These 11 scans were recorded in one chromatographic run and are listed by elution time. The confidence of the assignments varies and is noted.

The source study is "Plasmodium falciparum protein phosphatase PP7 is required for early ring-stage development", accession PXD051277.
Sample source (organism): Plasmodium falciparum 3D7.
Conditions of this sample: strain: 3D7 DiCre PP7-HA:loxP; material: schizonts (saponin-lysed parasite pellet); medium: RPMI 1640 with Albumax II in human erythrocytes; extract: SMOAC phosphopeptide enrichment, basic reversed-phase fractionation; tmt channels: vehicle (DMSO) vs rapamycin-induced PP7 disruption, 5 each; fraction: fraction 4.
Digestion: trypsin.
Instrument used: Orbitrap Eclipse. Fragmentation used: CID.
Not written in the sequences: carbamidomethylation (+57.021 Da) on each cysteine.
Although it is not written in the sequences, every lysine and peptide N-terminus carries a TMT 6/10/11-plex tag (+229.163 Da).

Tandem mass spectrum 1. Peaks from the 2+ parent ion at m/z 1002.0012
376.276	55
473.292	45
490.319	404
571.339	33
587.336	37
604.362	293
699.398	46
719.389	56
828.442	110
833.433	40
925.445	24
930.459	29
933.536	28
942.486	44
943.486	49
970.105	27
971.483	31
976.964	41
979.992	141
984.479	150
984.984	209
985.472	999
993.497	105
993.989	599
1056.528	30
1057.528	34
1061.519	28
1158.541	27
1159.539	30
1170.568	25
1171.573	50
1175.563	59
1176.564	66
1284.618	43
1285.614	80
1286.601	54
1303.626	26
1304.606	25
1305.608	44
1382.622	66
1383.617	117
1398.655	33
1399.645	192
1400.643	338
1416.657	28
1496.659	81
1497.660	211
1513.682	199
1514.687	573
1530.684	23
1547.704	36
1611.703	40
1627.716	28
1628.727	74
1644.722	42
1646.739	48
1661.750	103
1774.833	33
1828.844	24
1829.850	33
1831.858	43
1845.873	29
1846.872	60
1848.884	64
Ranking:
1. INNQENNNNNNNK isolated at M+1 (0.90)
PTMs: only the fixed ones; Formula: C74[13C]8H134N26[15N]2O30; Share of listed intensity explained: 22%; Residues whose order the peaks leave open: I1-N3
Peak assignments:
376.276	55	y_1
473.292	45	y_2-NH3
490.319	404	y_2
571.339	33	b_3
587.336	37	y_3-NH3
604.362	293	y_3
699.398	46	b_4
719.389	56	unknown
828.442	110	b_5
833.433	40	unknown
925.445	24	unknown
930.459	29	unknown
933.536	28	unknown
942.486	44	b_6
943.486	49	b_6 isotope
970.105	27	unknown
971.483	31	unknown
976.964	41	unknown
979.992	141	unknown
984.479	150	unknown
984.984	209	unknown
985.472	999	unknown
993.497	105	unknown
993.989	599	unknown
1056.528	30	b_7
1057.528	34	b_7 isotope
1061.519	28	unknown
1158.541	27	unknown
1159.539	30	unknown
1170.568	25	b_8
1171.573	50	b_8 isotope
1175.563	59	unknown
1176.564	66	unknown
1284.618	43	b_9
1285.614	80	y_9-H2O
1286.601	54	y_9-NH3
1303.626	26	y_9
1304.606	25	unknown
1305.608	44	unknown
1382.622	66	unknown
1383.617	117	unknown
1398.655	33	b_10
1399.645	192	unknown
1400.643	338	unknown
1416.657	28	unknown
1496.659	81	unknown
1497.660	211	unknown
1513.682	199	unknown
1514.687	573	unknown
1530.684	23	unknown
1547.704	36	unknown
1611.703	40	unknown
1627.716	28	unknown
1628.727	74	unknown
1644.722	42	unknown
1646.739	48	unknown
1661.750	103	unknown
1774.833	33	unknown
1828.844	24	unknown
1829.850	33	unknown
1831.858	43	unknown
1845.873	29	unknown
1846.872	60	unknown
1848.884	64	unknown

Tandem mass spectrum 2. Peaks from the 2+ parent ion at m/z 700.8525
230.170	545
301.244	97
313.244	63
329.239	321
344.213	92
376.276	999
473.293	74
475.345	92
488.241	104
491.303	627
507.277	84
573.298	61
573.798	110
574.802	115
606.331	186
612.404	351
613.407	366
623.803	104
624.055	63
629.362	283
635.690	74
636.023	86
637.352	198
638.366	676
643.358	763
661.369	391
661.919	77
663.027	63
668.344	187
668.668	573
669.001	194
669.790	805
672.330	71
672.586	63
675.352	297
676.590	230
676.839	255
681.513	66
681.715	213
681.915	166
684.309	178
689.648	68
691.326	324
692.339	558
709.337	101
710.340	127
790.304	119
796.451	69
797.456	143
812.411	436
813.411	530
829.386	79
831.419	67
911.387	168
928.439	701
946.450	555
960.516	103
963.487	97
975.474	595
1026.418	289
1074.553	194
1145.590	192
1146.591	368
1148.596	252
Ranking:
1. NYS[Phospho]DHVK (0.55)
2. anything else (0.45)
Peak assignments:
230.170	545	cleaved tag
301.244	97	unknown
313.244	63	unknown
329.239	321	unknown
344.213	92	b_1
376.276	999	y_1
473.293	74	unknown
475.345	92	y_2
488.241	104	unknown
491.303	627	unknown
507.277	84	b_2
573.298	61	unknown
573.798	110	unknown
574.802	115	unknown
606.331	186	unknown
612.404	351	y_3
613.407	366	unknown
623.803	104	unknown
624.055	63	unknown
629.362	283	unknown
635.690	74	unknown
636.023	86	unknown
637.352	198	unknown
638.366	676	unknown
643.358	763	unknown
661.369	391	unknown
661.919	77	unknown
663.027	63	unknown
668.344	187	unknown
668.668	573	unknown
669.001	194	unknown
669.790	805	unknown
672.330	71	unknown
672.586	63	unknown
675.352	297	unknown
676.590	230	unknown
676.839	255	unknown
681.513	66	unknown
681.715	213	unknown
681.915	166	unknown
684.309	178	unknown
689.648	68	unknown
691.326	324	b_4-H3PO4
692.339	558	prec-NH3²⁺
709.337	101	unknown
710.340	127	unknown
790.304	119	unknown
796.451	69	y_5-H3PO4
797.456	143	unknown
812.411	436	unknown
813.411	530	unknown
829.386	79	unknown
831.419	67	unknown
911.387	168	unknown
928.439	701	unknown
946.450	555	unknown
960.516	103	unknown
963.487	97	unknown
975.474	595	unknown
1026.418	289	unknown
1074.553	194	unknown
1145.590	192	unknown
1146.591	368	unknown
1148.596	252	unknown

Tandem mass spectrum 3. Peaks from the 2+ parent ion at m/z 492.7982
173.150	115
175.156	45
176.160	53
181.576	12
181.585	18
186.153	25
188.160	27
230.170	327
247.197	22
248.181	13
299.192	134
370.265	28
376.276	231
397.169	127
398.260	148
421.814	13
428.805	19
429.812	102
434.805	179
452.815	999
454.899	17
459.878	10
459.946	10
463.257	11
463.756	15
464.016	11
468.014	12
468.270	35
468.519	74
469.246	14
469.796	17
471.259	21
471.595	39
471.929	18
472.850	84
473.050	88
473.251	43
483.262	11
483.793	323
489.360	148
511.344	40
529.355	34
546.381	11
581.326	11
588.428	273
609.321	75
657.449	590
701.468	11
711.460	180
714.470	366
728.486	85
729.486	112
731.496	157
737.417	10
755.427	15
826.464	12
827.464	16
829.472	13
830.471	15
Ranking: unassigned

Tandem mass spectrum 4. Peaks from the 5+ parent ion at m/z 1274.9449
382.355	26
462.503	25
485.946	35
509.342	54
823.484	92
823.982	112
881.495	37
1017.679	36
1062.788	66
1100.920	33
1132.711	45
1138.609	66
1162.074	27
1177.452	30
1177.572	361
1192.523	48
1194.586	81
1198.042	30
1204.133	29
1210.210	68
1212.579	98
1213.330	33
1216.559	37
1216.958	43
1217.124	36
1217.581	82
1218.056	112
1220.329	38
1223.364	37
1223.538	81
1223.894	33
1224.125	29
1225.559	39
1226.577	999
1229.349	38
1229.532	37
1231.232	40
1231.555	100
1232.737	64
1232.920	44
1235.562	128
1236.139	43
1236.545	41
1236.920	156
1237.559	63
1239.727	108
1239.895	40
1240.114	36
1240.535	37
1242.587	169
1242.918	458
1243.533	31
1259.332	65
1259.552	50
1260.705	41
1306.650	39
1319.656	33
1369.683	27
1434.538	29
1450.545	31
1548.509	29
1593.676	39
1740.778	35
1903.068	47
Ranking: not identified

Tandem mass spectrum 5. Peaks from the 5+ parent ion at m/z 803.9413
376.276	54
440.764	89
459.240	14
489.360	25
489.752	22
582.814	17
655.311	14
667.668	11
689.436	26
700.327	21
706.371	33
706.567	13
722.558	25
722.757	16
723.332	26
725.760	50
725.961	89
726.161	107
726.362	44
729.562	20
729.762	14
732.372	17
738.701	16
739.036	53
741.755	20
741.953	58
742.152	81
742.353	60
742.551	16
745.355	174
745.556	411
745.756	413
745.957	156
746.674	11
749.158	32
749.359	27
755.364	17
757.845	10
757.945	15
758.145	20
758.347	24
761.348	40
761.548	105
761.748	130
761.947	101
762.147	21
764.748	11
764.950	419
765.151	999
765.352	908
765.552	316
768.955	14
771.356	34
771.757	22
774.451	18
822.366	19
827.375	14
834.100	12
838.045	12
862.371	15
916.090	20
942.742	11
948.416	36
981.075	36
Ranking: unassigned

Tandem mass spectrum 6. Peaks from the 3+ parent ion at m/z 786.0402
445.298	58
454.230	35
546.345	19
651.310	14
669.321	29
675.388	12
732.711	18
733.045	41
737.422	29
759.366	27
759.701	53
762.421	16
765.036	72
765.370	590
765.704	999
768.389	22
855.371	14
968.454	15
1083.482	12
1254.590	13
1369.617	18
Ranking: unassigned

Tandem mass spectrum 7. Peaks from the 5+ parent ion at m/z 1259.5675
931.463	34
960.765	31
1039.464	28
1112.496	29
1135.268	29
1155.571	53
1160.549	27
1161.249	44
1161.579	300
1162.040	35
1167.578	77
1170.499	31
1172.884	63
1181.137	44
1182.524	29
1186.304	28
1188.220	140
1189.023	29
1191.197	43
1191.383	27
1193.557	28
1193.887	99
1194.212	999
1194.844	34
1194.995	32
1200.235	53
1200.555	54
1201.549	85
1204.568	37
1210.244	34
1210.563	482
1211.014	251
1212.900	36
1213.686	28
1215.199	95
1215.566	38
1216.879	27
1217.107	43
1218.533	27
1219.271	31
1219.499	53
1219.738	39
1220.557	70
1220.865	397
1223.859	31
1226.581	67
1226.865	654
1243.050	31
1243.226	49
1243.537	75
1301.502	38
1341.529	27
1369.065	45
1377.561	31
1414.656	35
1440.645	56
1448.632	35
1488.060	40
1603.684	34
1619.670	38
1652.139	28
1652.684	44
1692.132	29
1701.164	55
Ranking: no confident match

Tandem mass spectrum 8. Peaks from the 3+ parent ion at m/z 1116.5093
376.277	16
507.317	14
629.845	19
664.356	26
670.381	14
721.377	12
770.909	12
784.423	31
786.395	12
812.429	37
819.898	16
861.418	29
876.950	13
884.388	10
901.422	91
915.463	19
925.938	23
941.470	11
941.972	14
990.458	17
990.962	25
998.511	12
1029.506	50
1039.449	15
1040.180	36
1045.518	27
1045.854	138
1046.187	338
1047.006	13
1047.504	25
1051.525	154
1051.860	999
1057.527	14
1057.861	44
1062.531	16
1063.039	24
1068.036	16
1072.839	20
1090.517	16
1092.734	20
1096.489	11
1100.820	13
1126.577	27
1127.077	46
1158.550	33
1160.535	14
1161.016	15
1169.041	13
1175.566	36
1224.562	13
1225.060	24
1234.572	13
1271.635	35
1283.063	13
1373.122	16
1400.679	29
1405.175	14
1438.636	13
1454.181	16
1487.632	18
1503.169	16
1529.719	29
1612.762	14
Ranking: no reliable match

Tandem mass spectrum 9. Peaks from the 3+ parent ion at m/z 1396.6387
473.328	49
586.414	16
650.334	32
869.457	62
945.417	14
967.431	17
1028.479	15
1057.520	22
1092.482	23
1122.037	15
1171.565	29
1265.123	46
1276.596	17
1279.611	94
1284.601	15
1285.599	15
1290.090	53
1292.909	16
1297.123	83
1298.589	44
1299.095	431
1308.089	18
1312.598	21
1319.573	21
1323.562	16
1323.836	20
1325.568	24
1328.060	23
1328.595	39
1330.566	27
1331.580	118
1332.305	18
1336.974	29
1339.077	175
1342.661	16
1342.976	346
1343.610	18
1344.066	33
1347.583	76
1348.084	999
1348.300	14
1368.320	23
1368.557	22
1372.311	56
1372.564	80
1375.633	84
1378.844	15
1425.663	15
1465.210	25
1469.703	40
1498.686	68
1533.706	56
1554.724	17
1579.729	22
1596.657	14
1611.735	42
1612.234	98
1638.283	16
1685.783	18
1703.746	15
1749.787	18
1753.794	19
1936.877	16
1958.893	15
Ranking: none found

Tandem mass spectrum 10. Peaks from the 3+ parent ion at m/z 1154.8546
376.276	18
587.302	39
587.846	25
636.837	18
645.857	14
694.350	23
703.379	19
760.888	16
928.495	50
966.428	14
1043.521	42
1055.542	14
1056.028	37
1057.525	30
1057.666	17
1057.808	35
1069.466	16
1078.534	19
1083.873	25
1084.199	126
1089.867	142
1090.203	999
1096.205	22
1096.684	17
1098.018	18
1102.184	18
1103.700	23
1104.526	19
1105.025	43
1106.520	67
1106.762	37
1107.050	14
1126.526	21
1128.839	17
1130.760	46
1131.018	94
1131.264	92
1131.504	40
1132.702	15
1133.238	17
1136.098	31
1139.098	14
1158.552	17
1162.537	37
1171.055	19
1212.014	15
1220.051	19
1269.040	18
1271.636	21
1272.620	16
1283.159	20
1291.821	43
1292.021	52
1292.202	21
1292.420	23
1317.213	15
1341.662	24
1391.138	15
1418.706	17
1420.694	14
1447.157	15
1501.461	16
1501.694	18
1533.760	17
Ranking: unassigned

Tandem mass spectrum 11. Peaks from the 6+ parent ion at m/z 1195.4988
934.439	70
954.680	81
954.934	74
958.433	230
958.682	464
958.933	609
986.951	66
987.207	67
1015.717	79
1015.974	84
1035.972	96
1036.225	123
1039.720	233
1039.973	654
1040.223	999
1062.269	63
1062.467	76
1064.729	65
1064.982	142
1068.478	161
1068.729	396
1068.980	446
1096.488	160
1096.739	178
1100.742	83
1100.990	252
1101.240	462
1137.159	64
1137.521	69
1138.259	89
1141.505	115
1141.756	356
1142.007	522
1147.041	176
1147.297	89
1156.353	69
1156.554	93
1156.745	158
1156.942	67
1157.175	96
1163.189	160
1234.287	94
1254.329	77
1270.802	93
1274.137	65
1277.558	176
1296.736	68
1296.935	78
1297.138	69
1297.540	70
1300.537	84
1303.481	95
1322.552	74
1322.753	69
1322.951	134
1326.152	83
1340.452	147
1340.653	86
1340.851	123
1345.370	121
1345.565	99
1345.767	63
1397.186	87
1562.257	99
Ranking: unidentified